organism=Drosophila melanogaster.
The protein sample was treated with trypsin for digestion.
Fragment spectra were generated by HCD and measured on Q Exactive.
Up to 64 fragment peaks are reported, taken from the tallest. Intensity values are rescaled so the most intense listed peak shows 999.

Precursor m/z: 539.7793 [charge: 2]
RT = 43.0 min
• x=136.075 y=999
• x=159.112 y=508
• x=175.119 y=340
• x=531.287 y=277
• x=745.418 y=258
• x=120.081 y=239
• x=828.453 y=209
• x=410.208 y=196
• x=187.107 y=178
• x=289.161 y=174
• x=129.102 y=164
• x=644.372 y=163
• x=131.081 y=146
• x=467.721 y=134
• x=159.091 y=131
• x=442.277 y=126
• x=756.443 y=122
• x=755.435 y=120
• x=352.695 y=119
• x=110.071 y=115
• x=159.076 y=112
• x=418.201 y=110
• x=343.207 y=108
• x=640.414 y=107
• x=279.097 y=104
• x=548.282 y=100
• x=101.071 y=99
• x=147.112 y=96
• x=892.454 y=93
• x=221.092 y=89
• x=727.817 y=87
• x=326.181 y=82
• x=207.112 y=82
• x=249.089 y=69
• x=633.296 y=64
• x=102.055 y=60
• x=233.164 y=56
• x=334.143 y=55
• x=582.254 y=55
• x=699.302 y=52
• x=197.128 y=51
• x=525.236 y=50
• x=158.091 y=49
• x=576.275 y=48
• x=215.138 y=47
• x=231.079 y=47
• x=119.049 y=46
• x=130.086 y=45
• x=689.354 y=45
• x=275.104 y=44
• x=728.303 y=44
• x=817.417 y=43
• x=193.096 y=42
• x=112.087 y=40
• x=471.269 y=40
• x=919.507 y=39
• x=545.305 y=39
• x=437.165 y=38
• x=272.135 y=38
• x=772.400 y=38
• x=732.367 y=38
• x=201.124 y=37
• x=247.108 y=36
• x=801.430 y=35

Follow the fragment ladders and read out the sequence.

Neutral mass 1077.544 Da (precursor m/z 539.7793, 2+).

y ladder, read from the C-terminal end, beginning with water plus a proton (19.018):
y1 175.119: +156.101 = R
y2 289.161: +114.042 = N
y3 418.201: +129.040 = E
y4 531.287: +113.086 = L/I
y5 644.372: +113.085 = L/I
y6 745.418: +101.046 = T
y7 892.454: +147.036 = M(+15.99)
Going from the last y ion to the whole peptide (MH+): 186.10 = a gap that may be W, or S + V (this step gives no order)

We read the b series from the N-terminus, starting from a proton (1.007):
b2 187.107: +186.100 = a gap that may be S + V (this step gives no order)
b3 334.143: +147.036 = M(+15.99)

Sequence with mass gaps: <gap 186.100>M(ox)TLLENR. Each L may be isoleucine.

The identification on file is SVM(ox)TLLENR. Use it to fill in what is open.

The gap of 186.100 is SV, calculated 186.100.
The whole peptide comes to 1077.549 Da, against 1077.544 measured.

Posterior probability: 0.99
Peak labels:
175.119 → y1
289.161 → y2
418.201 → y3
531.287 → y4
644.372 → y5
745.418 → y6
892.454 → y7
187.107 → b2
334.143 → b3
158.091 → y1-NH3
272.135 → y2-NH3
828.453 → y7-CH4SO
159.112 → a2
102.055 → E immonium
112.087 → R-NH3 immonium